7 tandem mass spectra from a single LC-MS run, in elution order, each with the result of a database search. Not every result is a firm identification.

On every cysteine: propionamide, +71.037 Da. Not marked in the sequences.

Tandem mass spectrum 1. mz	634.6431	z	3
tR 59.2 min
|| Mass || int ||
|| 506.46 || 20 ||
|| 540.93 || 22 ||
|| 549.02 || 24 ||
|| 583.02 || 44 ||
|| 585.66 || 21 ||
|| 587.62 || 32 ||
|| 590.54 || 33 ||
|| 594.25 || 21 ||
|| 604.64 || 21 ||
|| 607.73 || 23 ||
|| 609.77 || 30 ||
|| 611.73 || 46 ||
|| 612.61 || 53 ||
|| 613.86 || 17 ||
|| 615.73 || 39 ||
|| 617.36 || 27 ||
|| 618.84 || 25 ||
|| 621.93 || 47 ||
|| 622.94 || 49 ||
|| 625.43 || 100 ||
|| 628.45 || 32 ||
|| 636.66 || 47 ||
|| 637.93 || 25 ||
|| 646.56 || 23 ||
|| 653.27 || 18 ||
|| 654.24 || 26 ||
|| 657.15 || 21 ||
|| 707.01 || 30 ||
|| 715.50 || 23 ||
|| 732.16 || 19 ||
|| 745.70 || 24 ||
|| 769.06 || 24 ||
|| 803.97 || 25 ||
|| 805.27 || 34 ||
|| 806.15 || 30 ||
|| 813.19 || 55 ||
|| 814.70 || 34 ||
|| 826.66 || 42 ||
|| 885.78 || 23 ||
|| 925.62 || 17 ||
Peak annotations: -
Top hit: unknown

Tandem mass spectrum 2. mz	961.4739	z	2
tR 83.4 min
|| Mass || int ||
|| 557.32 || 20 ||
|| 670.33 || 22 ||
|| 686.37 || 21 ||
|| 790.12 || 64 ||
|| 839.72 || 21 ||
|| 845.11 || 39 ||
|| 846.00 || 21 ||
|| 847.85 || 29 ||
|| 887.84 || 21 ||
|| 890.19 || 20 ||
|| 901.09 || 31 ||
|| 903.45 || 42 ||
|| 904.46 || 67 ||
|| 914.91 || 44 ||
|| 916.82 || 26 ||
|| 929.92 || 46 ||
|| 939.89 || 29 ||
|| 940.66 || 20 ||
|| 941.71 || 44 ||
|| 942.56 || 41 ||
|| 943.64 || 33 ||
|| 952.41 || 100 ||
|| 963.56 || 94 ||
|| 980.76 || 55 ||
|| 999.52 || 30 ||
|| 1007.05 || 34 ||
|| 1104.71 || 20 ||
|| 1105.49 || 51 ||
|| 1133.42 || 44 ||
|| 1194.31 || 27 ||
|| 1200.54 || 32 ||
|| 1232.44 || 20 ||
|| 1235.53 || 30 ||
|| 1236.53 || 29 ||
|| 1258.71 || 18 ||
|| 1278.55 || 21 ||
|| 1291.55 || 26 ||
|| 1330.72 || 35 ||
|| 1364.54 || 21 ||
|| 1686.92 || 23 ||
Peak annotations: b5 (557.32) | b6 (686.37) | y15²⁺ (847.85) | b16²⁺ (887.84) | y10 (1104.71) | y11 (1235.53) | y11 isotope (1236.53) | b12 (1330.72) | y12 (1364.54) | b15-NH3 (1686.92)
Top hit: NITDLEMAAQDKEMIAK isolated at M+1
Assignment confidence: possible, 45%
Next best: NITDLEMAAQ[Deamidated]DKEMIAK (unlikely, 5%)
The 1 Da shift has two readings: isotope or deamidation.

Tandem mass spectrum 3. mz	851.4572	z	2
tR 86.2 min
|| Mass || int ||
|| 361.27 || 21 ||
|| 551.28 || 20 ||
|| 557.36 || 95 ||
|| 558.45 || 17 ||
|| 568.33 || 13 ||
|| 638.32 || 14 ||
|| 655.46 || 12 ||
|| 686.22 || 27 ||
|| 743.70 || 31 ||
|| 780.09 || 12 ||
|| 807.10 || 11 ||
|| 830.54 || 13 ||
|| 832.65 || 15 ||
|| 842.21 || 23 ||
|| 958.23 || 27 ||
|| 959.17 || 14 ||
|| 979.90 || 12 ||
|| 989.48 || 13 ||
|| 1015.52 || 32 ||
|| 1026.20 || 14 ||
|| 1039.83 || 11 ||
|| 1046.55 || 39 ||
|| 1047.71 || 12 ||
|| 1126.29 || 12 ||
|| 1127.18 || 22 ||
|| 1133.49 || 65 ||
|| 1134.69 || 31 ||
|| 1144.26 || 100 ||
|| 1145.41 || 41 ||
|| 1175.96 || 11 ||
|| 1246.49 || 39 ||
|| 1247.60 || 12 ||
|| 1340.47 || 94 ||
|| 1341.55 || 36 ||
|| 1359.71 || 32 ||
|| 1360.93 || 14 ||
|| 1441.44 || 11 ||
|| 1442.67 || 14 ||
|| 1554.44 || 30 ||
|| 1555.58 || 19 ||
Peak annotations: y3 (361.27) | b6-NH3 (551.28) | y5 (557.36) | y5 isotope (558.45) | b6 (568.33) | b7-NH3 (638.32) | b7 (655.46) | y6 (686.22) | b10 (958.23) | b10 isotope (959.17) | y9 (989.48) | b11 (1015.52) | y10 (1046.55) | y10 isotope (1047.71) | b12-H2O (1126.29) | y11 (1133.49) | y11 isotope (1134.69) | b12 (1144.26) | b12 isotope (1145.41) | y12 (1246.49) | y12 isotope (1247.60) | b14 (1340.47) | b14 isotope (1341.55) | y13 (1359.71) | b15 (1441.44)
Top hit: NAGVLLSGM[Oxidation]VGEPVTIK isolated at M+1
Assignment confidence: likely, 80%
Next best: N[Deamidated]AGVLLSGM[Oxidation]VGEPVTIK (unlikely, 10%)
The 1 Da shift has two readings: isotope or deamidation.

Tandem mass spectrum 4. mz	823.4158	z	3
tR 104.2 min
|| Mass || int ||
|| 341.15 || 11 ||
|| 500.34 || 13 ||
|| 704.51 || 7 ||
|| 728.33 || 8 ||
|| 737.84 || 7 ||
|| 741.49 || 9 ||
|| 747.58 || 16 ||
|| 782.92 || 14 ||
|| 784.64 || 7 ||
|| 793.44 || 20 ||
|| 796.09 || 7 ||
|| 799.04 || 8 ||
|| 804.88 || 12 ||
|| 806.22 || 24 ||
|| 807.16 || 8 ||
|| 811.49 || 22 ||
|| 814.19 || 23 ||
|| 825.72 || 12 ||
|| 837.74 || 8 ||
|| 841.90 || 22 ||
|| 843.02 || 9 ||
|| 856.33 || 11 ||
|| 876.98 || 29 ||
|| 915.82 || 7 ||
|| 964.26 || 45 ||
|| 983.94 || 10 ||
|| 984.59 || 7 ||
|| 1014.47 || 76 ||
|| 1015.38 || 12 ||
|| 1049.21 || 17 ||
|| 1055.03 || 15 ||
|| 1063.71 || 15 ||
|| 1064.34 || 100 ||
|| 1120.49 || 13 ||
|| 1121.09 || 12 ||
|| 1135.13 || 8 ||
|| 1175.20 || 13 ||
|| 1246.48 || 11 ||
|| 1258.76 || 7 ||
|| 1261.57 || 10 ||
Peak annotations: b3 (341.15) | y20³⁺ (747.58) | y14²⁺ (784.64) | b15²⁺ (799.04) | y15²⁺ (841.90) | y16²⁺ (876.98) | y17²⁺ (964.26) | y18²⁺ (1014.47) | y19-H2O²⁺ (1055.03) | y19²⁺ (1064.34) | y20²⁺ (1120.49)
Top hit: NLIVTCANPTIEAANEMMVHPK isolated at M+1
Assignment confidence: probable, 85%
Next best: none in contention
Backbone bonds with an ion: 8 of 21
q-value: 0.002
Residues the ladder does not order: N1-L2, P9-N15, E16-K22

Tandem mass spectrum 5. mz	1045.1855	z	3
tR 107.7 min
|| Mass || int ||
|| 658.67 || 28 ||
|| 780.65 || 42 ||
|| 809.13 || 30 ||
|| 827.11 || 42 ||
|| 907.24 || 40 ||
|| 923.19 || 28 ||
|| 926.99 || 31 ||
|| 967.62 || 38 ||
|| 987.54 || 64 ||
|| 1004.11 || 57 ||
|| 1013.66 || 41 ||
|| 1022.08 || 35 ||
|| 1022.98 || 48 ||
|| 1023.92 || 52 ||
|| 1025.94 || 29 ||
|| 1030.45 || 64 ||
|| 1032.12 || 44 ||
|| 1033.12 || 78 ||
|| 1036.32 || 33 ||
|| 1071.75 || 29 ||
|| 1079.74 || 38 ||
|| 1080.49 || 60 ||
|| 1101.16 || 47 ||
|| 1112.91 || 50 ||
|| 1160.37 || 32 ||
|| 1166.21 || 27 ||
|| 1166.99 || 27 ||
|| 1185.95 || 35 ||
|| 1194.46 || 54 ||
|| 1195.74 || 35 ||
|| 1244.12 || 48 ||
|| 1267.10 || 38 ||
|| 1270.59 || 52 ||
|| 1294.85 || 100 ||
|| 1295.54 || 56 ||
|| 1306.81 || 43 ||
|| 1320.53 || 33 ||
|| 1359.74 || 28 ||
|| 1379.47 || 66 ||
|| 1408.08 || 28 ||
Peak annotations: y13²⁺ or y19³⁺ (658.67) | y19²⁺ (987.54) | b10 (1030.45) | y21-H2O²⁺ (1071.75) | y21²⁺ (1080.49) | y25²⁺ (1295.54) | b25²⁺ (1306.81) | y26²⁺ (1359.74)
Top hit: ETLAESITKGEGNLEACTLN[Deamidated]GHEAAFGVAK isolated at M+1
Assignment confidence: likely, 65%
Next best: ETLAESITKGEGNLEACTLNGHEAAFGVAK isolated at M+2 (unlikely, 10%)
The 1 Da shift has two readings: isotope or deamidation.

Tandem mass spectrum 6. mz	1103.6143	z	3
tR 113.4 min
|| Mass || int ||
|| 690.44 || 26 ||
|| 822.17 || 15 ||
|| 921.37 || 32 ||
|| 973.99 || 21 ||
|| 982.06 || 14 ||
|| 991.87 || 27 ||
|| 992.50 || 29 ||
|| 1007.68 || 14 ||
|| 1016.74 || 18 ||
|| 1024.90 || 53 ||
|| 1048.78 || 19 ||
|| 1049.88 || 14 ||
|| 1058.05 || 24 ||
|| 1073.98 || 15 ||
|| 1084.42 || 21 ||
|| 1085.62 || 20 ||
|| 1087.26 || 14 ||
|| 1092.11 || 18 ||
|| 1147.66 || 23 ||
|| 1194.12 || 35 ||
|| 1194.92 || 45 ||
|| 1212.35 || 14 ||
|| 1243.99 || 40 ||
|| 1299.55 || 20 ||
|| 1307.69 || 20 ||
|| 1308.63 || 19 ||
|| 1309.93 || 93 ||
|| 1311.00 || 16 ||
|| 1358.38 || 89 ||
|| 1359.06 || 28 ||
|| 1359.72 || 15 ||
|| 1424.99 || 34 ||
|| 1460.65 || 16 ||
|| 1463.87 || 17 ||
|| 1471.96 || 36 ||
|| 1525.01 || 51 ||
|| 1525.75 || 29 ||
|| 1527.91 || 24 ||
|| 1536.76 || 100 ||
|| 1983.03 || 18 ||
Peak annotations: y6 (690.44) | b7 (822.17) | b8 (921.37) | b26³⁺ (973.99) | y18²⁺ (992.50) | y27³⁺ (1024.90) | y19²⁺ (1048.78) | b19²⁺ (1073.98) | b9 (1084.42) | y21²⁺ (1194.12) | b10 (1212.35) | y22²⁺ (1243.99) | y23²⁺ or b11-H2O (1307.69) | b23²⁺ (1309.93) | y24²⁺ (1358.38) | b25²⁺ (1424.99) | b26²⁺ (1460.65) | y26²⁺ (1471.96) | b27²⁺ (1525.01) | y27²⁺ (1536.76) | y18 (1983.03)
Top hit: HVENITQVYKLPAVVAINRFPLDTEAELK isolated at M+1
Assignment confidence: probable, 85%
Next best: none in contention
Backbone bonds with an ion: 13 of 28
Residues the ladder does not order: H1-V2, N4-I5, T6-Q7, P12-R19, F20-D23, T24-E25, L28-K29

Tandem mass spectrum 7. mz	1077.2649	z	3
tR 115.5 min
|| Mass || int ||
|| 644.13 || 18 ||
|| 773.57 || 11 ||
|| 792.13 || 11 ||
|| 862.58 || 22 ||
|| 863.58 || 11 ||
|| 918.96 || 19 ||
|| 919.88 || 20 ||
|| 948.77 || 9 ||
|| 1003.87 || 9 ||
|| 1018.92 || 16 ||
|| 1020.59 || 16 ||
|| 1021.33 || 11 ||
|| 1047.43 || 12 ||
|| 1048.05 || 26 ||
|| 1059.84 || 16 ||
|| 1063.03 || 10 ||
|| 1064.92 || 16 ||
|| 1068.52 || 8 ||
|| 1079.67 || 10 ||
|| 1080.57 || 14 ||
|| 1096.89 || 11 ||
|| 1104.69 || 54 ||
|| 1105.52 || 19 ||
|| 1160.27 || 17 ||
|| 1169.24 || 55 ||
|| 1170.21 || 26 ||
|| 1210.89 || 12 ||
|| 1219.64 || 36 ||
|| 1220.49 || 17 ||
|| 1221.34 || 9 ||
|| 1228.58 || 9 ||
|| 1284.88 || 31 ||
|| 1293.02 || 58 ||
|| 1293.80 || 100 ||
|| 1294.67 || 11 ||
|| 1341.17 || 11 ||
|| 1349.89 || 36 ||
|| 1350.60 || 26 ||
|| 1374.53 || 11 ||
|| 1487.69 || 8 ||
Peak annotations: y16²⁺ or y24³⁺ (862.58) | y17²⁺ (918.96) | y19²⁺ (1018.92) | y28³⁺ (1020.59) | b9 (1021.33) | y20²⁺ (1048.05) | y21²⁺ (1104.69) | y22-H2O²⁺ (1160.27) | y22²⁺ (1169.24) | y23²⁺ (1219.64) | y11 (1228.58) | y24²⁺ (1293.02) | y25²⁺ (1349.89) | b14-H2O (1487.69)
Top hit: IGMTQIFTENGTVIPVTVVEAGPCVVVQKK isolated at M+1
Assignment confidence: probable, 90%
Next best: none in contention
Backbone bonds with an ion: 10 of 29
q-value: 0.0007
Residues the ladder does not order: I1-G2, M3-Q5, T12-V13, I14-V19, E20-K30

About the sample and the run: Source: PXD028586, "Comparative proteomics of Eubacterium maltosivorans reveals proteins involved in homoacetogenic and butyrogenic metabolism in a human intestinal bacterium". Sample origin: Eubacterium maltosivorans. Eubacterium maltosivorans, a human intestinal acetogen, was grown on lactate plus acetate, on H2/CO2, or on glucose to find proteins involved in lactate use and in the Wood-Ljungdahl pathway. Cell proteomes from each growth condition (three biological replicates each) were compared. Recorded for this sample: material: cells; time: late exponential phase. The proteins had been digested by trypsin. The mass spectrometer used was LTQ Orbitrap, with CID as the fragmentation method. Fragment masses are of low resolution, good to about 0.5 m/z.